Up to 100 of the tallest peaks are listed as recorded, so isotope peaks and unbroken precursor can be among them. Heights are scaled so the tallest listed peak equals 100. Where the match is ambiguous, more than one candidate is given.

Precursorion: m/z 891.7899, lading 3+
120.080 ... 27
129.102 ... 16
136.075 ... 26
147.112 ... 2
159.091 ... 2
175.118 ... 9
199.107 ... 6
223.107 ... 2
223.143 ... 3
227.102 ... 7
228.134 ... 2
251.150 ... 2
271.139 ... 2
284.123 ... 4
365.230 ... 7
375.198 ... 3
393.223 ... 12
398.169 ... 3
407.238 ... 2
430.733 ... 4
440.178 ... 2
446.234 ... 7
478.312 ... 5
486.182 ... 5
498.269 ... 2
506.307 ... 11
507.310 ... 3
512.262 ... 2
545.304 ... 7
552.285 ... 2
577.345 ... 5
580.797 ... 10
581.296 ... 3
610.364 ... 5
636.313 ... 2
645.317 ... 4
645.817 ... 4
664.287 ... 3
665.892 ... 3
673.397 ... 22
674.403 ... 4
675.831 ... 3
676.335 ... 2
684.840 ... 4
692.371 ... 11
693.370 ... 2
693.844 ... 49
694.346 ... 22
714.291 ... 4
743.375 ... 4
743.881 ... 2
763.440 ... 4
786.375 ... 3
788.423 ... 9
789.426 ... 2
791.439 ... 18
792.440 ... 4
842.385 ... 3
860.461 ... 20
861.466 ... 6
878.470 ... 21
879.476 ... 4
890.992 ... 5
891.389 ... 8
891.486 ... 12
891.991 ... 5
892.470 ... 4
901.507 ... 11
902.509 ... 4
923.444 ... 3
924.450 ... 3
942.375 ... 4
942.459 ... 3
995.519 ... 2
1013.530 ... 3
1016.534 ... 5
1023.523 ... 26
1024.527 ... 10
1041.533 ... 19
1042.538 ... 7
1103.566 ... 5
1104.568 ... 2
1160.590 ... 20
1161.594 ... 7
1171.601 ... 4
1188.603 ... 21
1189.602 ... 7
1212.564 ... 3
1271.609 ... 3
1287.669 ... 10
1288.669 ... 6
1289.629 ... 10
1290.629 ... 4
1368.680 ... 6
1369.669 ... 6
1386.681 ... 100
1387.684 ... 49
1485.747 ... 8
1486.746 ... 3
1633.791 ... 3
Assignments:
175.118,y1 +R
375.198,y3 +AE
446.234,y4 +A
545.304,y5 +V
673.397,y6 +K
788.423,y7 +D
901.507,y8 +L
1016.534,y9 +D
1103.566,y10 +S
552.285,y10++
1160.590,y11 +G
580.797,y11++
1289.629,y12 +E
645.317,y12++
1386.681,y13 +P
693.844,y13++
1485.747,y14 +V
743.375,y14++
393.223,b4
506.307,b5 +I
577.345,b6 +A
692.371,b7 +D
791.439,b8 +V
878.470,b9 +S
1041.533,b10 +Y
1188.603,b11 +F
1287.669,b12 +V
1271.609,y12-H2O
636.313,y12-H2O++
1368.680,y13-H2O
684.840,y13-H2O++
860.461,b9-H2O
430.733,b9-H2O++
1023.523,b10-H2O
512.262,b10-H2O++
129.102,a2
365.230,a4
478.312,a5
763.440,a8
199.107,PE-CO internal
227.102,PE internal
251.150,HI internal
284.123,PEG internal
398.169,SYF internal
407.238,GVHI internal
486.182,PEGSD internal
120.080,immonium F
136.075,immonium Y
507.310,b5 isotope
581.296,y11++ isotope
645.817,y12++ isotope
674.403,y6 isotope
693.370,b7 isotope
694.346,y13++ isotope
743.881,y14++ isotope
789.426,y7 isotope
792.440,b8 isotope
861.466,b9-H2O isotope
879.476,b9 isotope
902.509,y8 isotope
1024.527,b10-H2O isotope
1042.538,b10 isotope
1104.568,y10 isotope
1161.594,y11 isotope
1189.602,b11 isotope
1288.669,b12 isotope
1290.629,y12 isotope
1387.684,y13 isotope
1486.746,y14 isotope
Candidate: VGVHIADVSYFVPEGSDLDKVAAER (confidence 99%)
Elemental formula: C119H185N31O39; Calculated monoisotopic mass: 2672.3446 Da; Precursor error: +1.2 ppm; Intensity explained: 87%; Bonds covered: 20 of 24; Order taken from the database: V1-H4, A23-E24

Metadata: Derived from Homo sapiens. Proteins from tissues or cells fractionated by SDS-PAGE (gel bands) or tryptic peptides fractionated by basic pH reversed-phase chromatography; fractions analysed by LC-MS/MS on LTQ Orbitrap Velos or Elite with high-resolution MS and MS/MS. Enzyme: trypsin. MS/MS fragmentation: HCD.